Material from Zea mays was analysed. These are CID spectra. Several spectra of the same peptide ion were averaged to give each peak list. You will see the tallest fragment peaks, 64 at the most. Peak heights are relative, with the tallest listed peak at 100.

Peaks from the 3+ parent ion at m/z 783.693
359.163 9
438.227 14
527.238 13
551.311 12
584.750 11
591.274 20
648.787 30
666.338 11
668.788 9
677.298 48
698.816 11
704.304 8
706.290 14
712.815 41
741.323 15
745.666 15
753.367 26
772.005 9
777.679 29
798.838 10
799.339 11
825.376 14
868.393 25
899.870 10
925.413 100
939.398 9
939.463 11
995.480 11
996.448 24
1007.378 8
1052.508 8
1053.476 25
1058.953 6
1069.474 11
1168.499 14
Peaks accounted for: 438.227 -> y4; 551.311 -> y5; 666.338 -> y6; 753.367 -> y7; 868.393 -> y8; 925.413 -> y9; 996.448 -> y10; 1053.476 -> y11; 527.238 -> y11++; 1168.499 -> y12; 584.750 -> y12++; 706.290 -> y15++; 939.398 -> y19++; 1069.474 -> y21++; 745.666 -> y22+++; 359.163 -> b3; 825.376 -> b7; 995.480 -> b9; 1052.508 -> b10; 591.274 -> b11++; 648.787 -> b12++; 677.298 -> b13++; 712.815 -> b14++; 741.323 -> b15++; 798.838 -> b16++; 899.870 -> b18++; 668.788 -> b13-NH3++; 704.304 -> b14-NH3++; 777.679 -> p-H2O+++; 799.339 -> b16++ iso1
Leading candidate: NPFLSHEIGGEDGAGDSDLGFSK [high, 99%]
Formula: C101H149N27O38; Calculated monoisotopic mass: 2348.0557 Da; Matched intensity: 93%